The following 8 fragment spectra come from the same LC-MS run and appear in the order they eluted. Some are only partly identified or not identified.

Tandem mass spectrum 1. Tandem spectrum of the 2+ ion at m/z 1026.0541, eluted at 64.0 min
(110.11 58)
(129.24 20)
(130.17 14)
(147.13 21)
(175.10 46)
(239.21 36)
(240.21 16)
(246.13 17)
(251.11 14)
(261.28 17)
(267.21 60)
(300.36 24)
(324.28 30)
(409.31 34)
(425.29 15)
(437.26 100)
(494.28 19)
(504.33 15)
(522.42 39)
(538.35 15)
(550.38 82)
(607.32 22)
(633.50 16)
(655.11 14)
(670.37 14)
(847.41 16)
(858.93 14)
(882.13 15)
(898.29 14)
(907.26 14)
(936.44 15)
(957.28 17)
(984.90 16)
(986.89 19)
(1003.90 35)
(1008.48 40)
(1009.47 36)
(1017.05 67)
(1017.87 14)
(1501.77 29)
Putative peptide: HEGIIPALESSH[Carbamidomethyl]ALAHALK (prob. 0.20) / HEGIIPALESSHALAH[Carbamidomethyl]ALK (prob. 0.10) / HEGIIPALE[Carbamidomethyl]SSHALAHALK (prob. 0.05)
The site of the modification is ambiguous.
What each peak is, taking the likeliest candidate: b4 at 437.26 | b5 at 550.38 | precursor-H2O²⁺ at 1017.05 | b2 at 267.21 | a5 or y5-NH3 at 522.42 | a2 at 239.21 | a4 at 409.31 | b3 at 324.28 | y14 at 1501.77 | y1 at 147.13 | y1-H2O at 129.24

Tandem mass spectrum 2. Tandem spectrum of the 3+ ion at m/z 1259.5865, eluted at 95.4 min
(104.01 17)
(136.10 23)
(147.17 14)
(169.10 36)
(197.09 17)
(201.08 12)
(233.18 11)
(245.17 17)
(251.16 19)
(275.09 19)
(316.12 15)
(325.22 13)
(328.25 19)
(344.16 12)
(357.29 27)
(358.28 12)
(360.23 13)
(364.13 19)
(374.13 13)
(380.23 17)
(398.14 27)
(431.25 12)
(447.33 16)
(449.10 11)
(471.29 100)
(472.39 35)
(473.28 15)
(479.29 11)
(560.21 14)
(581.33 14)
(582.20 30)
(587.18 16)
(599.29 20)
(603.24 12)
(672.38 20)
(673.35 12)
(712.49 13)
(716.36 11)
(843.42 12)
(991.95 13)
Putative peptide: YSMPVPM[Oxidation]MNIIN[Deamidated]GGEHADNNVDIQEFMIQPVGAK (prob. 0.45) / YSMPVPM[Oxidation]MNIINGGEHADNN[Deamidated]VDIQEFMIQPVGAK (prob. 0.10) / YSMPVPM[Oxidation]MN[Deamidated]IINGGEHADNNVDIQEFMIQPVGAK (prob. 0.10) / YSMPVPM[Oxidation]MNIINGGEHADN[Deamidated]NVDIQEFMIQPVGAK (prob. 0.10)
The site of the modification is ambiguous.
What each peak is, taking the likeliest candidate: y5 at 471.29 | y5+i at 472.39 | Y immonium at 136.10 | y6 at 599.29 | b2 at 251.16 | y3 at 275.09 | b3-H2O at 364.13 | M immonium at 104.01 | y1 at 147.17 | y6-H2O at 581.33 | b5-H2O or y10²⁺ at 560.21 | y7 at 712.49 | y4 at 374.13 | y2-NH3 at 201.08 | y8 at 843.42 | b2-H2O at 233.18 | b4 at 479.29

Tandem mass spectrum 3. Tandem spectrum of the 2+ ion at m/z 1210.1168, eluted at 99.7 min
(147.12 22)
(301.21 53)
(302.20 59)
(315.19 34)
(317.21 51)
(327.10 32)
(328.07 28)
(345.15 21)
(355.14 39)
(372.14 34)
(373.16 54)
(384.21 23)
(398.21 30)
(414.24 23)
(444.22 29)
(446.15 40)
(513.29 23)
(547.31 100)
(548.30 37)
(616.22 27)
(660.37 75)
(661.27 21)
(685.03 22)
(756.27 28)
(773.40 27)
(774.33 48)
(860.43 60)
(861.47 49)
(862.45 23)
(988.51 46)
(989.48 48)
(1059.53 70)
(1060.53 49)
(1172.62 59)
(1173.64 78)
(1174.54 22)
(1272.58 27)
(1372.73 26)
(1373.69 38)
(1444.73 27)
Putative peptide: AN[Deamidated]DAAGDGTTTATVLAQSIITEGLK (prob. 0.90)
Intensity explained: 62%
What each peak is: y5 at 547.31 | y6 at 660.37 | y10 at 1059.53 | y8 at 860.43 | b3 at 302.20 | y11 at 1172.62 | b4 at 373.16 | y3 at 317.21 | y10+i at 1060.53 | b9 at 774.33 | y9 at 988.51 | y4 at 446.15 | b4-H2O at 355.14 | y5+i at 548.30 | b5 at 444.22 | b9-H2O at 756.27 | y7 at 773.40 | b7 at 616.22 | y13 at 1372.73 | y1 at 147.12 | a4 at 345.15 | y6+i at 661.27

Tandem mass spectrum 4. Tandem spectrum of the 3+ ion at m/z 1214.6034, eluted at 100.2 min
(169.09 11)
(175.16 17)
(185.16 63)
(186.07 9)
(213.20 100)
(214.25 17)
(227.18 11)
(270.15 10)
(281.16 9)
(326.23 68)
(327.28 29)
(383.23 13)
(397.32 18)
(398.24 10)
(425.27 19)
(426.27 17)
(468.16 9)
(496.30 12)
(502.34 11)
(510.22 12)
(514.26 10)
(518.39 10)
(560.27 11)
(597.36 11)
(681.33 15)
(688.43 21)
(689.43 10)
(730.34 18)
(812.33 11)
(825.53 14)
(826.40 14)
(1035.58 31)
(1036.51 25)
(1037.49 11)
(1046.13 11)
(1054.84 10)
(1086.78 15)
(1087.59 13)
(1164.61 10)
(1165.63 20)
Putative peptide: VILVNSN[Deamidated]PATIMTDPEM[Oxidation]ADATYIEPIHWEVVR (prob. 0.15) / VILVN[Deamidated]SNPATIMTDPEM[Oxidation]ADATYIEPIHWEVVR (prob. 0.10) / VILVNSNPATIMTDPEM[Oxidation]ADATYIEPIHWEVVR isolated at M+1 (prob. 0.10)
What each peak is, taking the likeliest candidate: b2 at 213.20 | b3 at 326.23 | a2 at 185.16 | y8 at 1035.58 | y8+i at 1036.51 | y5 at 688.43 | b4 at 425.27 | a4 at 397.32 | y1 at 175.16 | y18²⁺ at 1086.78 | y6 at 825.53 | y4 at 502.34 | y9 at 1164.61 | y5+i at 689.43 | y8²⁺ at 518.39

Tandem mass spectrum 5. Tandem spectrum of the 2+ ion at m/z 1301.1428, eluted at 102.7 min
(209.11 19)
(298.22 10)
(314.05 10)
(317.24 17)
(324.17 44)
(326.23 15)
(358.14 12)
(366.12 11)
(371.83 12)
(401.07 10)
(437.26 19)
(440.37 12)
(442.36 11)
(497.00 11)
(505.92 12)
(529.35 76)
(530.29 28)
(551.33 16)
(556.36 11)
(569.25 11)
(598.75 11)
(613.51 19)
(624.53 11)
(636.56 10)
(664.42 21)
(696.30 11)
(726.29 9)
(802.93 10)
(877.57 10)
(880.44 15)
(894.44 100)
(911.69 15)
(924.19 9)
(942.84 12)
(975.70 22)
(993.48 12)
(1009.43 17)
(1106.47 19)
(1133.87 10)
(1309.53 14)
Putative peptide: AHDINLTDLLEEEVDPALGN[Ammonia-loss]GGLGR (prob. 0.55)
What each peak is: y10 at 894.44 | b3 at 324.17 | b9-H2O at 975.70 | b6 at 664.42 | b2 at 209.11 | b10 at 1106.47 | b4 at 437.26 | y7 at 613.51 | y11 at 1009.43 | b5 at 551.33 | b8 at 880.44 | b9 at 993.48 | y5-NH3 at 442.36 | y6 at 556.36 | y10-NH3 at 877.57 | y8 at 726.29

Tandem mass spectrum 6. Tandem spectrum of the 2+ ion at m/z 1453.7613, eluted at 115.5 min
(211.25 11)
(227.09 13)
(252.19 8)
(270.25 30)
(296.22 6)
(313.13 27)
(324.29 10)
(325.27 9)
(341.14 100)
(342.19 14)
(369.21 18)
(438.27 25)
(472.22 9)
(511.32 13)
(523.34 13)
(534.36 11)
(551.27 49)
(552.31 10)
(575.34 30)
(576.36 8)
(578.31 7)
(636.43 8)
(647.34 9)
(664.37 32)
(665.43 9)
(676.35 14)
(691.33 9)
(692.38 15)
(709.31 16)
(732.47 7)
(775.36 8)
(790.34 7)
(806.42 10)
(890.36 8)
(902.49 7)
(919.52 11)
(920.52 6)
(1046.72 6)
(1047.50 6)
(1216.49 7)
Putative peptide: [Acetyl]-LNVPENPIIPFIEGDGIGVDVTPAM[Oxidation]LK (prob. 0.40)
What each peak is: a3 at 341.14 | y5 at 575.34 | b2 at 270.25 | a4 at 438.27 | b3 at 369.21 | b6 at 709.31 | b6-NH3 at 692.38 | y6 at 676.35 | b8 at 919.52 | b7 at 806.42 | b6-H2O at 691.33 | y7 at 775.36 | y8 at 890.36 | y5+i at 576.36 | b2-H2O at 252.19 | b8-NH3 at 902.49 | y12 at 1216.49 | b5-NH3 at 578.31 | b8+i at 920.52 | y10 at 1046.72

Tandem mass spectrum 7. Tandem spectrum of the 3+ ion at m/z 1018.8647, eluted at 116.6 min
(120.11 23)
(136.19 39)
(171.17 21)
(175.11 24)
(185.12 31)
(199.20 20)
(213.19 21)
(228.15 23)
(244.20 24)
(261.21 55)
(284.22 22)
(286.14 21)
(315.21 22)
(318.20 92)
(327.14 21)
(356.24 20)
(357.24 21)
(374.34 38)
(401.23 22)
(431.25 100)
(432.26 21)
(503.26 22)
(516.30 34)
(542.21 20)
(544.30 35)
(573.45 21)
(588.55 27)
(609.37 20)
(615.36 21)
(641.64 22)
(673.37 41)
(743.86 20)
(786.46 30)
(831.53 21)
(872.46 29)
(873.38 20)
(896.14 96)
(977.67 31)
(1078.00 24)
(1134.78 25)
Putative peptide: GLM[Oxidation]LIEILSNYPNGC[Carbamidomethyl]PLAHLSELAGLNK isolated at M+1 (prob. 0.90)
Intensity explained: 62%
What each peak is: y4 or b4 at 431.25 | y17²⁺ at 896.14 | b3 at 318.20 | y2 at 261.21 | b6 at 673.37 | Y immonium at 136.19 | y3 at 374.34 | b5 at 544.30 | a5 at 516.30 | y18²⁺ at 977.67 | b7 at 786.46 | y21²⁺ at 1134.78 | y2-NH3 at 244.20 | y20²⁺ at 1078.00 | b2 at 171.17 | y6 at 615.36 | y8 at 831.53 | y3-NH3 at 357.24 | y3-H2O at 356.24

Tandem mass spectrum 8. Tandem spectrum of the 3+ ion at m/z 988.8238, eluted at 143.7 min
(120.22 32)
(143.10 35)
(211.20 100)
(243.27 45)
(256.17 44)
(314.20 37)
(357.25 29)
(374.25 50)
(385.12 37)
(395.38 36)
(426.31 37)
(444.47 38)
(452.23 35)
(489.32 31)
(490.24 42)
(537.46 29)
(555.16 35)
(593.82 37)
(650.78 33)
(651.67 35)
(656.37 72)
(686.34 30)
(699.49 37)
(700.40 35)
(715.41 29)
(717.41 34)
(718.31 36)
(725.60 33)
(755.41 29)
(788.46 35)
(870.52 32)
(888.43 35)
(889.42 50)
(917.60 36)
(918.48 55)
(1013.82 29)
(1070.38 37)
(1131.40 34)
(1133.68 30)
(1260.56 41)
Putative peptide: [Carbamyl]-VLDDTMAVADILTSM[Oxidation]VVDVSDLLDQAR (prob. 0.35)
What each peak is: y3 at 374.25 | y16²⁺ at 889.42 | b2 at 256.17 | b17²⁺ or y8 at 917.60 | b6 at 718.31 | b1 at 143.10 | b8 at 888.43 | y4 at 489.32 | y3-NH3 at 357.25 | y6 at 715.41

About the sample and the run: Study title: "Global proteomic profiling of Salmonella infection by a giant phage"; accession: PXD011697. Species sampled: Salmonella phage SPN3US. Sample details: material: cells; medium: M9CA medium with glucose. Proteins were digested with trypsin. The data come from Orbitrap Fusion Lumos. Low-resolution MS/MS; allow 0.5 m/z on fragment masses.